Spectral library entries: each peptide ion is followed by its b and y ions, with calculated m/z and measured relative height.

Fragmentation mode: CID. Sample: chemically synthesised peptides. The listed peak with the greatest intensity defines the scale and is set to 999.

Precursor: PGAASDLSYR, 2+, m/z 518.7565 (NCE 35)
740.357 ... 999 <y6>
939.453 ... 649 <y9>
538.298 ... 599 <y4>
811.394 ... 579 <y7>
882.432 ... 519 <y8>
653.325 ... 400 <y5>
226.119 ... 380 <b3>
499.215 ... 340 <b6>
297.156 ... 260 <b4>
425.214 ... 250 <y3>
155.081 ... 140 <b2>
384.188 ... 90 <b5>
338.182 ... 70 <y2>
612.299 ... 40 <b7>
175.119 ... 30 <y1>
470.230 ... 30 <y9^2+>
699.331 ... 30 <b8>
441.719 ... 10 <y8^2+>
862.394 ... 10 <b9>

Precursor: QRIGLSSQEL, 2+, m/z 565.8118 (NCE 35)
500.265 ... 999 <b9^2+>
870.479 ... 266 <b8>
655.389 ... 139 <b6>
846.457 ... 139 <y8>
285.167 ... 126 <b2>
476.235 ... 126 <y4>
435.743 ... 89 <b8^2+>
742.421 ... 89 <b7>
261.145 ... 76 <y2>
371.714 ... 76 <b7^2+>
398.251 ... 76 <b3>
389.203 ... 51 <y3>
733.373 ... 51 <y7>
455.272 ... 38 <b4>
999.522 ... 38 <b9>
676.351 ... 25 <y6>

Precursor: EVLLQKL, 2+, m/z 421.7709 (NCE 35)
388.255 ... 999 <y3>
260.197 ... 759 <y2>
501.340 ... 490 <y4>
614.424 ... 300 <y5>
307.715 ... 210 <y5^2+>
711.440 ... 140 <b6>
342.202 ... 100 <b3>
356.224 ... 100 <b6^2+>
229.118 ... 90 <b2>
132.102 ... 70 <y1>
357.250 ... 50 <y6^2+>
455.286 ... 40 <b4>
583.345 ... 30 <b5>

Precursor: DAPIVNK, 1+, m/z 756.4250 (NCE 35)
641.398 ... 999 <y6>
570.361 ... 899 <y5>
496.277 ... 300 <b5>
397.208 ... 260 <b4>
360.224 ... 200 <y3>
261.156 ... 150 <y2>
610.320 ... 90 <b6>
284.124 ... 60 <b3>
473.308 ... 20 <y4>

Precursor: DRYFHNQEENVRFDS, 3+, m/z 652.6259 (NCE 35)
719.326 ... 999 <b5>
481.217 ... 866 <b7^2+>
417.188 ... 843 <b6^2+>
866.400 ... 666 <y7>
995.443 ... 666 <y8>
737.358 ... 577 <y6>
582.267 ... 555 <b4>
545.739 ... 533 <b8^2+>
623.315 ... 533 <y5>
524.246 ... 511 <y4>
360.167 ... 444 <b5^2+>
667.281 ... 311 <b10^2+>
610.260 ... 289 <b9^2+>
687.805 ... 222 <y11^2+>
833.369 ... 222 <b6>
716.816 ... 200 <b11^2+>
794.866 ... 178 <b12^2+>
925.914 ... 178 <b14^2+>
619.276 ... 155 <y10^2+>
842.871 ... 155 <y13^2+>
1123.501 ... 155 <y9>
761.339 ... 133 <y12^2+>
868.400 ... 133 <b13^2+>
1237.544 ... 133 <y10>
368.145 ... 111 <y3>
562.254 ... 111 <y9^2+>
435.199 ... 89 <b3>
272.135 ... 67 <b2>
262.627 ... 44 <y4^2+>
369.182 ... 44 <y6^2+>
433.704 ... 44 <y7^2+>
498.225 ... 44 <y8^2+>
961.427 ... 44 <b7>
1090.470 ... 22 <b8>

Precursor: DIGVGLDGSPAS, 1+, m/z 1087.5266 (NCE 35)
814.394 ... 999 <b9>
982.484 ... 609 <b11>
859.416 ... 300 <y10>
703.326 ... 150 <y8>
972.500 ... 80 <y11>
555.314 ... 70 <b6>
670.341 ... 70 <b7>
802.394 ... 60 <y9>
727.362 ... 50 <b8>
442.230 ... 40 <b5>
533.220 ... 30 <y6>
646.304 ... 30 <y7>
911.447 ... 30 <b10>
385.208 ... 20 <b4>